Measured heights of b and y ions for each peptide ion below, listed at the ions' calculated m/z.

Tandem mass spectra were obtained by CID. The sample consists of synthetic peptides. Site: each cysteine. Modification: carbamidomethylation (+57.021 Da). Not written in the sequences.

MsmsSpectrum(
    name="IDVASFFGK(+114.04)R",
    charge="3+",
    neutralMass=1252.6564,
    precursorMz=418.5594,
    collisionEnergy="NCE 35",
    mzs=np.array([175.119, 209.132, 229.118, 237.643, 311.177, 328.187, 384.711, 399.224, 428.227, 463.746, 474.278, 486.256, 513.280, 570.793, 621.347, 633.324, 768.415, 780.393, 855.447]),
    intensities=np.array([4, 4, 28, 8, 46, 7, 9, 20, 14, 28, 72, 6, 100, 68, 20, 32, 2, 2, 2]),
    assignment=["y1+", "y2++", "b2+", "y3++", "y4++", "b3+", "y5++", "b4+", "y6++", "y7++", "y3+", "b5+", "y8++", "y9++", "y4+", "b6+", "y5+", "b7+", "y6+"]
)

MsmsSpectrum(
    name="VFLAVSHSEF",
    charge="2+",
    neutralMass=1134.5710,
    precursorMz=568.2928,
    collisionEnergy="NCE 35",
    mzs=np.array([166.086, 247.144, 295.129, 360.228, 377.716, 382.161, 388.682, 421.232, 431.265, 445.224, 485.753, 519.220, 530.334, 606.252, 617.366, 705.320, 754.425, 776.357, 841.457, 889.441, 970.499, 1036.510]),
    intensities=np.array([15, 36, 4, 20, 2, 3, 1, 13, 19, 10, 57, 15, 27, 37, 3, 30, 7, 38, 15, 58, 100, 2]),
    assignment=["y1+", "b2+", "y2+", "b3+", "b7++", "y3+", "y7++", "b8++", "b4+", "y8++", "b9++", "y4+", "b5+", "y5+", "b6+", "y6+", "b7+", "y7+", "b8+", "y8+", "b9+", "y9+"]
)

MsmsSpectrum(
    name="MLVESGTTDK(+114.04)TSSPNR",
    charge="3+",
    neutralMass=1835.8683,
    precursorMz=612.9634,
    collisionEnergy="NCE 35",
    mzs=np.array([245.132, 344.200, 386.215, 452.236, 473.243, 509.749, 560.279, 588.782, 639.306, 661.326, 682.824, 718.344, 726.338, 747.345, 774.864, 796.879, 819.392, 831.886, 853.421, 903.464, 934.419]),
    intensities=np.array([16, 8, 7, 5, 12, 2, 19, 5, 12, 8, 29, 2, 2, 45, 1, 100, 1, 1, 21, 2, 3]),
    assignment=["b2+", "b3+", "y3+", "y7++", "b4+", "y8++", "y5+", "b10++", "b11++", "y6+", "y12++", "b7+", "b13++", "y13++", "b14++", "y14++", "b8+", "b15++", "y15++", "y7+", "b9+"]
)

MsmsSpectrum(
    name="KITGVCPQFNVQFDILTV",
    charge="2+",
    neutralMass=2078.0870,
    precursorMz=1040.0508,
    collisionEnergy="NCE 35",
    mzs=np.array([332.218, 343.234, 400.255, 445.302, 499.324, 516.271, 560.329, 573.292, 622.826, 659.354, 686.856, 707.397, 756.407, 760.390, 817.903, 835.456, 874.445, 884.466, 930.987, 934.524, 981.511, 1031.534, 1048.567, 1145.577, 1195.636, 1244.646, 1323.694, 1372.704, 1420.747, 1519.773, 1580.778, 1634.800, 1736.868, 1747.884, 1837.915]),
    intensities=np.array([1, 3, 2, 1, 42, 2, 2, 1, 2, 37, 4, 6, 4, 10, 16, 14, 60, 13, 86, 11, 100, 30, 2, 11, 4, 30, 2, 16, 22, 9, 9, 8, 3, 9, 3]),
    assignment=["y3+", "b3+", "b4+", "y4+", "b5+", "b9++", "y5+", "b10++", "b11++", "b6+", "b12++", "y6+", "b7+", "b13++", "b14++", "y7+", "b15++", "b8+", "b16++", "y8+", "b17++", "b9+", "y9+", "b10+", "y10+", "b11+", "y11+", "b12+", "y12+", "b13+", "y13+", "b14+", "y15+", "b15+", "y16+"]
)